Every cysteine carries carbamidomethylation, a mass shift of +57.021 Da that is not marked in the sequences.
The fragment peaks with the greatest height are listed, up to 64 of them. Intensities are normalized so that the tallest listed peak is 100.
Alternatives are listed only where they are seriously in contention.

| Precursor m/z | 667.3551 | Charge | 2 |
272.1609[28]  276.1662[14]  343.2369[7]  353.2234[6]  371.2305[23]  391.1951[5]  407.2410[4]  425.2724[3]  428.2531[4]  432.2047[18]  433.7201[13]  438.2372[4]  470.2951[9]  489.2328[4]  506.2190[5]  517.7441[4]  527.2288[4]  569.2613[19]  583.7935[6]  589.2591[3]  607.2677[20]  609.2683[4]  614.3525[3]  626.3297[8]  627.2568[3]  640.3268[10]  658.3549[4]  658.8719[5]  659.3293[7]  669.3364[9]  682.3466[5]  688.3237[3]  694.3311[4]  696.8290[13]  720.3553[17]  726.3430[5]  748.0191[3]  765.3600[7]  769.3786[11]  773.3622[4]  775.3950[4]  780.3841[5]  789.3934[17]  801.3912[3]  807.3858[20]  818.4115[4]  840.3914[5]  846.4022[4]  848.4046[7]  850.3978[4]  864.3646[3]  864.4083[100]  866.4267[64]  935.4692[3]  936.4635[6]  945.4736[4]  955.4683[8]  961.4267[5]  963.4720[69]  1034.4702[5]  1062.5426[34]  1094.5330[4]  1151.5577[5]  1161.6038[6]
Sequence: TAVVVGSITDDTR (very high, 99%)
Formula: C55H96N16O22
Mass error: +5.3 ppm
Cleavages seen: 10 of 12
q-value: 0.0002
Measured neutral mass: 1332.696 Da
Ions assigned: 276.1662: y2; 391.1951: y3; 506.2190: y4; 607.2677: y5; 720.3553: y6; 807.3858: y7; 864.4083: y8; 963.4720: y9; 1062.5426: y10; 1161.6038: y11; 272.1609: b3; 371.2305: b4; 470.2951: b5; 614.3525: b7; 589.2591: y5-H2O; 846.4022: y8-H2O; 945.4736: y9-H2O; 353.2234: b4-H2O; 343.2369: a4; 658.3549: prec-H2O++

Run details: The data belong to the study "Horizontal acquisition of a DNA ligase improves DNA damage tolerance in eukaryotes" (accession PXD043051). The sample derives from Adineta vaga. Sample conditions: material: whole animal soluble protein extract. Peptides were generated by digestion with trypsin. Acquisition instrument: timsTOF Pro.